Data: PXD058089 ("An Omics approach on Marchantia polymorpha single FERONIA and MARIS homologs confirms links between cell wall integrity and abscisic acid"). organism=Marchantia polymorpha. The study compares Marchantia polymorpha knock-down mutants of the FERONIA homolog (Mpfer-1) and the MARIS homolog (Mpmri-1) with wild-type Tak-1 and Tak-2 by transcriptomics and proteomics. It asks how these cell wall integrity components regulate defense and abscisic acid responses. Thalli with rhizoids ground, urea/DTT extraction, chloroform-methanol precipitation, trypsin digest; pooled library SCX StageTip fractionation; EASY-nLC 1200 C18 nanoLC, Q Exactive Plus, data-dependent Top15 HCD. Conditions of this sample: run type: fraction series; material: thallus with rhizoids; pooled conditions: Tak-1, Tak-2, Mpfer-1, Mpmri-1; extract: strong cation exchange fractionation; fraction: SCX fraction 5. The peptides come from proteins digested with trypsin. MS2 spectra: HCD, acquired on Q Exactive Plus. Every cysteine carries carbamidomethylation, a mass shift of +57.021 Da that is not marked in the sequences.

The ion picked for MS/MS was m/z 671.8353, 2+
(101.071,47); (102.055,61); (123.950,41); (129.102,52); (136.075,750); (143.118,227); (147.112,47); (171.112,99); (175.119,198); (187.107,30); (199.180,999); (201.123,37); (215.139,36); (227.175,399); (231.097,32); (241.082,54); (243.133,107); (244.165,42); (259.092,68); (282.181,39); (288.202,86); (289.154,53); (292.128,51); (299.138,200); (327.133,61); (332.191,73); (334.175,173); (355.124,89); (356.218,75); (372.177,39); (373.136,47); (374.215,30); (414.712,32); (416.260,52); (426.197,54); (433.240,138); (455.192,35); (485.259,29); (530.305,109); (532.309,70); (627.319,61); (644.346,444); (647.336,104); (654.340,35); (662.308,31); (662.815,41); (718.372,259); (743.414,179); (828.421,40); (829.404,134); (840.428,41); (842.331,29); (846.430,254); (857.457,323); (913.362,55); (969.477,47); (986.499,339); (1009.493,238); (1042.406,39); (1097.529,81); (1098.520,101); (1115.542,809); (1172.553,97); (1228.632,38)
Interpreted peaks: 136.075 = immonium Y, 718.372 = y7, 846.430 = y8, 1009.493 = y9, 143.118 = a2, 334.175 = b3, 433.240 = y4, 829.404 = y8-NH3, 647.336 = y6, 171.112 = b2, 1172.553 = y10, 332.191 = y3, 532.309 = y5, 129.102 = y1-H2O, 101.071 = immonium Q, 147.112 = y1, 828.421 = y8-H2O, 455.192 = internal YYQ, 414.712 = y8-H2O++
Peptide: GIYYQADVTGQK - very high
Mass error: -0.3 ppm
Explained intensity: 33%
Bonds covered: 9 of 11
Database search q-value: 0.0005
Probably co-isolated: LIEENVNNQLR/2 at m/z 671.36, with 175.119 = y1, 227.175 = b2, 288.202 = y2, 356.218 = b3, 416.260 = y3, 485.259 = b4, 530.305 = y4, 644.346 = y5, 743.414 = y6, 857.457 = y7, 986.499 = y8, 1115.542 = y9, 1228.632 = y10